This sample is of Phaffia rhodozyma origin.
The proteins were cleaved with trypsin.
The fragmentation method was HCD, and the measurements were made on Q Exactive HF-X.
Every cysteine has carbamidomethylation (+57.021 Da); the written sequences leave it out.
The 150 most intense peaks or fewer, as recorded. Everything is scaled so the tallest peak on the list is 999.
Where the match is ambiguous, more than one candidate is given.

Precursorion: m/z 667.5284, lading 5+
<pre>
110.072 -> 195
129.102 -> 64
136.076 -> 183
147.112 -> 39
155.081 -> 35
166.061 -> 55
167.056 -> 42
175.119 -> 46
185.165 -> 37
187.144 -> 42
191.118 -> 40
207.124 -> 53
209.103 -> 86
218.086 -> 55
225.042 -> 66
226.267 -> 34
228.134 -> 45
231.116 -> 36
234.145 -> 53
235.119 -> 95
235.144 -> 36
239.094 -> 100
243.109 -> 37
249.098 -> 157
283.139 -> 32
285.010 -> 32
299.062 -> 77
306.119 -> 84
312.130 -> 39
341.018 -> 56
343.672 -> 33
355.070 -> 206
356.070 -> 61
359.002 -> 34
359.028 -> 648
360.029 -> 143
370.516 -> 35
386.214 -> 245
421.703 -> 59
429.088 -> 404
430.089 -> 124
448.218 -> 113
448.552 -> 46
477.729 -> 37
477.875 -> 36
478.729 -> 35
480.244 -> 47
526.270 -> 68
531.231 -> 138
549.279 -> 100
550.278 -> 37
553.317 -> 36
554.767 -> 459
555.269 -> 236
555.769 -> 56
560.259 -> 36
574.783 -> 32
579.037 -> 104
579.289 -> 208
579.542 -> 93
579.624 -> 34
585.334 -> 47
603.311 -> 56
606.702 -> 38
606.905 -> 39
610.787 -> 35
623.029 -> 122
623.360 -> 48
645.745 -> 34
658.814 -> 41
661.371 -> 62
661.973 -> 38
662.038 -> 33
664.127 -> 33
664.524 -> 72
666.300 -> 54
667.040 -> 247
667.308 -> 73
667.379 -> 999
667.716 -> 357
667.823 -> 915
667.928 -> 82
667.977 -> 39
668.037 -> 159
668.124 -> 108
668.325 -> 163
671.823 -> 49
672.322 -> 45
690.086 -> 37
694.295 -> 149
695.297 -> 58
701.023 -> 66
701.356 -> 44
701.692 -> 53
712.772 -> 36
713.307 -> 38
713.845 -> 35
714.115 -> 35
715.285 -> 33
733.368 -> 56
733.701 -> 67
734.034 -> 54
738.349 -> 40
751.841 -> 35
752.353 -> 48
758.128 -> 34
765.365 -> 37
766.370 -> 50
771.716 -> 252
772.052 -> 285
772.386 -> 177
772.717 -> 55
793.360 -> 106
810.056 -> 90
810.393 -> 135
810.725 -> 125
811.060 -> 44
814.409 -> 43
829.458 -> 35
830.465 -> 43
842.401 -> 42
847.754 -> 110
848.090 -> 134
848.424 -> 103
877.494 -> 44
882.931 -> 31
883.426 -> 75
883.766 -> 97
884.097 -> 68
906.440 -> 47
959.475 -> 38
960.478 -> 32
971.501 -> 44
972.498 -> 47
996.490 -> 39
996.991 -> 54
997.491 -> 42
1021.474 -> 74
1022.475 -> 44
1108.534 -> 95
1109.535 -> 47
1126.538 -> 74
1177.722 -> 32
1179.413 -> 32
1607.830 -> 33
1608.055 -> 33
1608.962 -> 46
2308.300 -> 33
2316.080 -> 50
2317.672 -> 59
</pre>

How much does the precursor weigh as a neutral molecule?
3332.606 Da [(m/z − 1.00728) × 5].

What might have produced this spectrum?
[Gln->pyro-Glu]-QHGPQYVIDPDGTPRPLHPHPGGGPGHYPNR
Chance of being right: 99%

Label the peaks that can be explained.
m/z 110.072: Imm-H
m/z 136.076: Imm-Y
m/z 175.119: y1
m/z 249.098: b2
m/z 283.139: int. GPQ
m/z 306.119: b3
m/z 343.672: y5^2
m/z 386.214: y3
m/z 448.218: y13^3
m/z 448.552: y13^3+i
m/z 477.729: y9^2
m/z 531.231: b5
m/z 549.279: y4
m/z 550.278: y4+i
m/z 554.767: y11^2
m/z 555.269: y11^2+i
m/z 555.769: y11^2+2i
m/z 664.127: precursor-NH3^5
m/z 666.300: a6
m/z 671.823: y13^2
m/z 672.322: y13^2+i
m/z 694.295: b6
m/z 695.297: b6+i
m/z 701.023: y20^3
m/z 701.356: y20^3+i
m/z 701.692: y20^3+2i
m/z 765.365: a7
m/z 771.716: y22^3
m/z 772.052: y22^3+i
m/z 772.386: y22^3+2i
m/z 772.717: y22^3+3i
m/z 793.360: b7
m/z 810.056: y23^3
m/z 810.393: y23^3+i
m/z 810.725: y23^3+2i
m/z 811.060: y23^3+3i
m/z 847.754: y24^3
m/z 848.090: y24^3+i
m/z 848.424: y24^3+2i
m/z 883.426: b26^3
m/z 883.766: b26^3+i
m/z 884.097: b26^3+2i
m/z 906.440: b8
m/z 996.490: b18^2
m/z 996.991: b18^2+i
m/z 997.491: b18^2+2i
m/z 1021.474: b9
m/z 1022.475: b9+i
m/z 1108.534: y11
m/z 1109.535: y11+i